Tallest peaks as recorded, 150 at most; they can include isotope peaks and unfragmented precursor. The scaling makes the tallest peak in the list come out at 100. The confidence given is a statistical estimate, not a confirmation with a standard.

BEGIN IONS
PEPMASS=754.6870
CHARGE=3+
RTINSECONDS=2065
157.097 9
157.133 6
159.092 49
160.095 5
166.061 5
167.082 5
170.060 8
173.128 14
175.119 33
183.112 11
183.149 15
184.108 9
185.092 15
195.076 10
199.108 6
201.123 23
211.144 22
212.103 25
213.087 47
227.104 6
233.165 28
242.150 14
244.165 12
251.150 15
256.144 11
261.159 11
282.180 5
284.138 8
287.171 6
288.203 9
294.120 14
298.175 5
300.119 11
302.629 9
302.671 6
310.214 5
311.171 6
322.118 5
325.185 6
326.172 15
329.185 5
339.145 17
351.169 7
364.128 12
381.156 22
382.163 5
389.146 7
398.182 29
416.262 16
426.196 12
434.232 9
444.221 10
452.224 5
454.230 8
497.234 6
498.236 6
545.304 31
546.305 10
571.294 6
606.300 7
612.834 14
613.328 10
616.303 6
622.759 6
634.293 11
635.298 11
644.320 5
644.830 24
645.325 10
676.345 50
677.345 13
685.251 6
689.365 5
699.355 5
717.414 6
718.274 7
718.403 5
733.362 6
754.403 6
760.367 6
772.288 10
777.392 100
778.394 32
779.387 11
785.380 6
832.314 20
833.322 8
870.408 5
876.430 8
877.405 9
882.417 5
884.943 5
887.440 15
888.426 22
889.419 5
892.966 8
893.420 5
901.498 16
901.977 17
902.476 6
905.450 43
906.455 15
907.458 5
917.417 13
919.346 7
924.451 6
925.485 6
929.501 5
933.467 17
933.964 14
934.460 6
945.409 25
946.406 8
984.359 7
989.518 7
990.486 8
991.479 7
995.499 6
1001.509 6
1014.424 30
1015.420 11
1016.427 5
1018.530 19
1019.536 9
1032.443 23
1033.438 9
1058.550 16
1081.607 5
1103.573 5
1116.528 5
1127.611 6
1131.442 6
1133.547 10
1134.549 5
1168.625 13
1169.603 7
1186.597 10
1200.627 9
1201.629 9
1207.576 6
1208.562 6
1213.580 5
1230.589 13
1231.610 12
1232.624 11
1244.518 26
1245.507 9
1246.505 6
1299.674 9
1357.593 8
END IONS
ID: IFC(+57.02)C(+57.02)HGGLSPDLQTMEQIR - 0.99
Formula: C95H152N28O30S3
Theoretical neutral mass: 2261.0391 Da
Mass error: +0.0 ppm
Intensity explained: 41%
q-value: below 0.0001
Protein match: Serine/threonine-protein phosphatase (EmuJ_000522800, A0A068Y706)
Protein's organism: Echinococcus multilocularis
Precursor neutral mass: 2261.039 Da
Order not shown by the fragments: I1-F2, C3-H5
Peak assignments:
| m/z | ion |
|---|---|
| 777.392 | y6 |
| 676.345 | y5 |
| 905.450 | y7 |
| 175.119 | y1 |
| 778.394 | y6 isotope |
| 545.304 | y4 |
| 1014.424 | b9-H2O |
| 233.165 | a2 |
| 1244.518 | b11 |
| 945.409 | b8 |
| 1032.443 | b9 |
| 888.426 | y7-NH3 |
| 832.314 | b7 |
| 1018.530 | y8 |
| 416.262 | y3 |
| 326.172 | PDL internal |
| 906.455 | y7 isotope |
| 887.440 | y7-H2O |
| 677.345 | y5 isotope |
| 300.119 | SPD internal |
| 1015.420 | b9-H2O isotope |
| 261.159 | b2 |
| 444.221 | y7-H2O 2+ |
| 546.305 | y4 isotope |
| 1133.547 | y9 |
| 1019.536 | y8 isotope |
| 1033.438 | b9 isotope |
| 288.203 | y2 |
| 454.230 | PDLQ internal |
| 1357.593 | b12 |
| 946.406 | b8 isotope |
| 833.322 | b7 isotope |
| 389.146 | MEQ internal |
| 718.274 | b5 |
| 1001.509 | y8-NH3 |
| 760.367 | y6-NH3 |
| 622.759 | b11 2+ |
| 907.458 | y7 2nd isotope |
| 1016.427 | b9-H2O 2nd isotope |
| 1134.549 | y9 isotope |
| 1116.528 | y9-NH3 |
| 298.175 | LSP internal |
| 1213.580 | y10-NH3 |
Further peaks fit a co-eluting peptide: NPWPNVDAHSGVLLQHFGM(+15.99)K (3+, m/z 755.04): b2 212.103, y3 351.169, b3 398.182, y4 498.236, y5 635.298, y8 989.518

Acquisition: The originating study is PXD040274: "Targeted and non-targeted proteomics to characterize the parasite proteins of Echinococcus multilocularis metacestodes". The sample was prepared from Echinococcus multilocularis. Experimental condition: material: metacestode vesicle tissue; method: nanoLC C18, Q Exactive, data-dependent label-free. enzyme=trypsin. Fragmentation method: HCD.